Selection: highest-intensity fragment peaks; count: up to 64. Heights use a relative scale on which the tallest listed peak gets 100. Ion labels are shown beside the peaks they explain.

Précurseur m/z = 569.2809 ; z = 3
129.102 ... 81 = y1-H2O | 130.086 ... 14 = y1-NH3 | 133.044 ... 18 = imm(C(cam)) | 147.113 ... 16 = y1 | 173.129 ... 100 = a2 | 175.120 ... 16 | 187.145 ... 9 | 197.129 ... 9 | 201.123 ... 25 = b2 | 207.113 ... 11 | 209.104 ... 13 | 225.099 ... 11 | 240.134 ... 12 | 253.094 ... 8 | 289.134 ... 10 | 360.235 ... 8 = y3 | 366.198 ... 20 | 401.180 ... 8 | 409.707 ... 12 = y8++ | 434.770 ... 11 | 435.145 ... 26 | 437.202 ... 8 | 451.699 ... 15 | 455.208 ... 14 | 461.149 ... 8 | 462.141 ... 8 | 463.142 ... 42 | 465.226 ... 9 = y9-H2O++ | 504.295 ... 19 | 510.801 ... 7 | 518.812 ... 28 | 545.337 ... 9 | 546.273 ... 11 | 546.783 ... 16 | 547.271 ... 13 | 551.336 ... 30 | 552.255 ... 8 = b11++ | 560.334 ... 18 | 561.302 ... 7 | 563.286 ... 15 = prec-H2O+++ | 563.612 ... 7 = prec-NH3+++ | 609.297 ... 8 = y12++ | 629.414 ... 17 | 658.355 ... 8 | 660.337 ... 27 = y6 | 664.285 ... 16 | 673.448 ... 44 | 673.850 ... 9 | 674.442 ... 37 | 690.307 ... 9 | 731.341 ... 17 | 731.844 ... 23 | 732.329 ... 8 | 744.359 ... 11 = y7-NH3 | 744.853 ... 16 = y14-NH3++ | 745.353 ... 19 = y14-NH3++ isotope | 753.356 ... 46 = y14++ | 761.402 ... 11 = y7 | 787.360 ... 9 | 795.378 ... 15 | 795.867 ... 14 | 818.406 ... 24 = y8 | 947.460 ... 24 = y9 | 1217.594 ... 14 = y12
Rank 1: SIC(cam)KNGVEGTGENGRK (confidence 99%)
Modified residues: carbamidomethylation on C3; Monoisotopic mass: 1704.8213 Da; Precursor mass error: -0.3 ppm; Backbone bonds with an ion: 9 of 15; Protein: Integrin beta (LOC127368572, A0A8P4KS23); Protein's organism: Dicentrarchus labrax; Measured neutral mass: 1704.821 Da

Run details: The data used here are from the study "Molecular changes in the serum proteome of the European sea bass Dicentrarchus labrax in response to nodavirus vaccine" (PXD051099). This sample is of Dicentrarchus labrax origin. Sample details: material: blood serum. Enzyme used for proteolysis: trypsin. Spectrometer: Orbitrap Exploris 480.